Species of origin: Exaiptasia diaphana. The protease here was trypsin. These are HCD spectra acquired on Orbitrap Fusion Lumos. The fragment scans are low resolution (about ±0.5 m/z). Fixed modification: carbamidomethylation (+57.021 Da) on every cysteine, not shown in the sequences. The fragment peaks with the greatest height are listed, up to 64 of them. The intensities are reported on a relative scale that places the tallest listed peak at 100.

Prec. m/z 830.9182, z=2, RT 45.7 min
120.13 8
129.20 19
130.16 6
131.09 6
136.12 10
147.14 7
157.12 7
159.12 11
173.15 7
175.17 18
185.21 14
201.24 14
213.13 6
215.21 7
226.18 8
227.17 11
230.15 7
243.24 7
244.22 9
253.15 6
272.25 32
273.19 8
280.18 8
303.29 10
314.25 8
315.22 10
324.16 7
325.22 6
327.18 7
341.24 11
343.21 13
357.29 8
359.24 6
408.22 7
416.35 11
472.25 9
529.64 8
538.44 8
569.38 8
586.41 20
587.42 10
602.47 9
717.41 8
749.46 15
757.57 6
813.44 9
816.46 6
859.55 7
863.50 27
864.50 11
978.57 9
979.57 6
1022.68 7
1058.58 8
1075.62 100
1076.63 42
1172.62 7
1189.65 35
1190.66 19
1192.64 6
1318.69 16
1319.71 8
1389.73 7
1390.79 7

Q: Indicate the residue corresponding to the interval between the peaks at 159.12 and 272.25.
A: The gap amounts to 113.13; the matching residue is leucine or isoleucine (L/I) at residue mass 113.08.

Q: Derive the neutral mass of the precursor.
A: 1659.822 Da, the result of (m/z minus 1.00728) times 2.

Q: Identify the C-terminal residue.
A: Arginine (R)

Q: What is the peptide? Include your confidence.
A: SALAENPDNYGLLQR, confident

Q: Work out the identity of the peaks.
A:
- a2, 131.09
- Y immonium, 136.12
- y1-H2O, 157.12
- b2, 159.12
- y1, 175.17
- a3, 244.22
- b3, 272.25
- y2, 303.29
- a4, 315.22
- b4, 343.21
- y3, 416.35
- b5, 472.25
- y9^2, 538.44
- y5 or b6, 586.41
- y6, 749.46
- y7, 863.50
- y7 isotope, 864.50
- y8, 978.57
- y8 isotope, 979.57
- y9-NH3 or b10-NH3, 1058.58
- y9, 1075.62
- y9 isotope, 1076.63
- y10-NH3, 1172.62
- y10, 1189.65
- y10 isotope, 1190.66
- y11, 1318.69
- y11 isotope, 1319.71
- y12, 1389.73
- y12 isotope, 1390.79

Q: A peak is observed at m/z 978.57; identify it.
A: The m/z 978.57 peak is y8, meaning the last 8 residues (DNYGLLQR), charge 1+.

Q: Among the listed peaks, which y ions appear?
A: y1, y2, y3, y6, y7, y8, y9, y10, y11 and y12.